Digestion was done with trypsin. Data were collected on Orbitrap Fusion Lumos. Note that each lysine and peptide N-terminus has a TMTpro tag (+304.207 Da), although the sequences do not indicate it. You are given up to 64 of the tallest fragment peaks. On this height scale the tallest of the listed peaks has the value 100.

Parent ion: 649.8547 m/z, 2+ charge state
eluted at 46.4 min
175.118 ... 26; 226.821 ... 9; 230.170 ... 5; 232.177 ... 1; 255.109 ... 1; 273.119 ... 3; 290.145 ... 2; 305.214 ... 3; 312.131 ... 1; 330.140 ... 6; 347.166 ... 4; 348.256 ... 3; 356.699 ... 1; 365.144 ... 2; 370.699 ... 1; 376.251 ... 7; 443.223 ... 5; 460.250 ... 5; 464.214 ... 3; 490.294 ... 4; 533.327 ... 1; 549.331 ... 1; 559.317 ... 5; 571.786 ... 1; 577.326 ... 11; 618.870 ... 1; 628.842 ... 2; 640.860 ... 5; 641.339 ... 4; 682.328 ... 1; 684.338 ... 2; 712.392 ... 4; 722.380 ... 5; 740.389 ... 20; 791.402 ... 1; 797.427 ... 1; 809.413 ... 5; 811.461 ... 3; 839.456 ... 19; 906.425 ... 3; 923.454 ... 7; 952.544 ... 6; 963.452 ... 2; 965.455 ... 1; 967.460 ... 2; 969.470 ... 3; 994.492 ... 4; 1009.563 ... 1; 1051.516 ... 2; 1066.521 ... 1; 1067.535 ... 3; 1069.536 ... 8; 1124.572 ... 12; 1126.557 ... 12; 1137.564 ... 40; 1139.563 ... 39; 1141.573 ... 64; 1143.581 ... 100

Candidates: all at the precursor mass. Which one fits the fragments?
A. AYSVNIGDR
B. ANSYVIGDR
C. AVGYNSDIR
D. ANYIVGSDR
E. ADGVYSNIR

It is B, ANSYVIGDR.

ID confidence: very high, 99%
Annotation:
175.118 → y1
273.119 → y2-NH3
290.145 → y2
305.214 → tag ion
330.140 → y3-NH3
347.166 → y3
348.256 → a1
365.144 → int NSY
376.251 → b1
443.223 → y4-NH3
460.250 → y4
464.214 → int NSYV
490.294 → b2
549.331 → a3
559.317 → y5
577.326 → b3
641.339 → parent-NH3++
712.392 → a4
722.380 → y6
740.389 → b4
791.402 → y7-H2O
809.413 → y7
811.461 → a5
839.456 → b5
906.425 → y8-NH3
923.454 → y8
952.544 → b6
1009.563 → b7